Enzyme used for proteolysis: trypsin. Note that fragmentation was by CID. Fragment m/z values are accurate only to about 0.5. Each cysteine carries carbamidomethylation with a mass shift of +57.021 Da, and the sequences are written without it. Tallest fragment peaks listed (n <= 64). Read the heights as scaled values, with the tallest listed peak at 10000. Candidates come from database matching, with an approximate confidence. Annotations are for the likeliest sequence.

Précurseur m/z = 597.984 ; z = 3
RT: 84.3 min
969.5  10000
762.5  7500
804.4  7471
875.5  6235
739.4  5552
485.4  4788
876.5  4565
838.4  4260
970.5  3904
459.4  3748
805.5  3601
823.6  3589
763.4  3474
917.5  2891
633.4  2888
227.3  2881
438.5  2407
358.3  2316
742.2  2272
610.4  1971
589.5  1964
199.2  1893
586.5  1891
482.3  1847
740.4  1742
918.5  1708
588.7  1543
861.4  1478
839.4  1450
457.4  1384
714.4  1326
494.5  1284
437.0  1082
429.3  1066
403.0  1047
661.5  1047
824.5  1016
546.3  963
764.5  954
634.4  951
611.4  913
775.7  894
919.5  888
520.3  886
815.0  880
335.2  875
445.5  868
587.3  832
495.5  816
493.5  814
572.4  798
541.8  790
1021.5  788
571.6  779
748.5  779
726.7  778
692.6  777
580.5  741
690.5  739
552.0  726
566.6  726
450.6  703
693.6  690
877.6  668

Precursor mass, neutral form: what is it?
From (m/z − 1.00728) × 3 we get 1790.930 Da.

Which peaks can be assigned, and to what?
403.0 (b7++), 438.5 (y7++), 459.4 (b8++), 520.3 (b4+), 546.3 (y4+), 552.0 (y9++), 566.6 (b10++), 571.6 (y10-H2O++), 580.5 (y10++), 633.4 (b5+), 634.4 (b5+ isotope), 661.5 (y5+), 690.5 (b6+), 692.6 (b12++), 742.2 (b13++), 762.5 (y6+), 763.4 (y6+ isotope), 804.4 (b7+), 805.5 (b7+ isotope), 823.6 (b14++), 875.5 (y7+), 917.5 (b8+), 918.5 (b8+ isotope)

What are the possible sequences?
RYEALGNIITDHVYK
Conf.: 0.99